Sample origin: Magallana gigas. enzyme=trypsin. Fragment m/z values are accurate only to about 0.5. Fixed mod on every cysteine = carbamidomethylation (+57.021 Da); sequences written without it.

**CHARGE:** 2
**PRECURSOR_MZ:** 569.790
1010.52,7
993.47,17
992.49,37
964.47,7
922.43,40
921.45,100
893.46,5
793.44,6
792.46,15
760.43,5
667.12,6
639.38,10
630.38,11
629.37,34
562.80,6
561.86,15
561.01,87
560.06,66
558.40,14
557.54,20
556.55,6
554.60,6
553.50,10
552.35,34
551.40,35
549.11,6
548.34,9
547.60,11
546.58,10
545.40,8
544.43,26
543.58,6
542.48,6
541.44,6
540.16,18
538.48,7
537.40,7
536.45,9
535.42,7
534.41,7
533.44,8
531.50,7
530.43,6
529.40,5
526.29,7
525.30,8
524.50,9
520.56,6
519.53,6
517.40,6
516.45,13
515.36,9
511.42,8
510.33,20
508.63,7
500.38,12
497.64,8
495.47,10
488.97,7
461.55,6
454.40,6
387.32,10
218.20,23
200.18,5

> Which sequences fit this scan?
RLTEEYEAK
Confidence: almost certain, 99%

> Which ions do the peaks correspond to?
- y2-18, 200.18
- y2, 218.20
- b4, 500.38
- y4, 510.33
- y4+i, 511.42
- parent-18^2, 561.01
- b5, 629.37
- b5+i, 630.38
- y5, 639.38
- b6, 792.46
- b6+i, 793.44
- a7, 893.46
- b7, 921.45
- b7+i, 922.43
- b8, 992.49
- b8+i, 993.47